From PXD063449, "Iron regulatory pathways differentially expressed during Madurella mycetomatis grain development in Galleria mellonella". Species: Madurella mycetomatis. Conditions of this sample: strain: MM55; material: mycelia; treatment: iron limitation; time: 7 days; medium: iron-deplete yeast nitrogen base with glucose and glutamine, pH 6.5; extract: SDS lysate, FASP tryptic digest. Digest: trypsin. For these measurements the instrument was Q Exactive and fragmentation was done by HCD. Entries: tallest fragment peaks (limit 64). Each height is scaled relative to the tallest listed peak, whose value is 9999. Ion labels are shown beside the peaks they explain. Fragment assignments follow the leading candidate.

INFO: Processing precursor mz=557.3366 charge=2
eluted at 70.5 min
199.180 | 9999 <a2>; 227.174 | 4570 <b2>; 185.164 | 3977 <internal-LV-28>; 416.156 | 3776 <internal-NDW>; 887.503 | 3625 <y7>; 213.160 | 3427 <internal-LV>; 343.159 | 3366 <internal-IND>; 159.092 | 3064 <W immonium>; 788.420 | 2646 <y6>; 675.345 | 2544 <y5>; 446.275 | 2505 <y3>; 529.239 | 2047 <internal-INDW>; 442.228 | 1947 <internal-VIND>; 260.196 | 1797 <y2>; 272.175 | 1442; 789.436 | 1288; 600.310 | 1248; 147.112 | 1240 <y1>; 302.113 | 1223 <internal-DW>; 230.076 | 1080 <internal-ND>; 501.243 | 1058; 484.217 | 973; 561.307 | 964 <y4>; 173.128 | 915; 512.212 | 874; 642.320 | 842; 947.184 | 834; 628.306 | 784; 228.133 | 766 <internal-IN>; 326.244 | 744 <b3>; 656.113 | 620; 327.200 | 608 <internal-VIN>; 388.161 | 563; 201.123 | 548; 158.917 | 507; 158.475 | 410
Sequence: LLVINDWLK, probability 99%
Mods: none
Elemental formula: C54H88N12O13
Mass error: -0.7 ppm
Bond coverage: 7 of 8
Source protein: NADH:ubiquinone reductase (non-electrogenic) (MMYC01_207624, A0A175VVH3)
Residues: 562-570
Taxon: Madurella mycetomatis
Observed mass: 1112.659 Da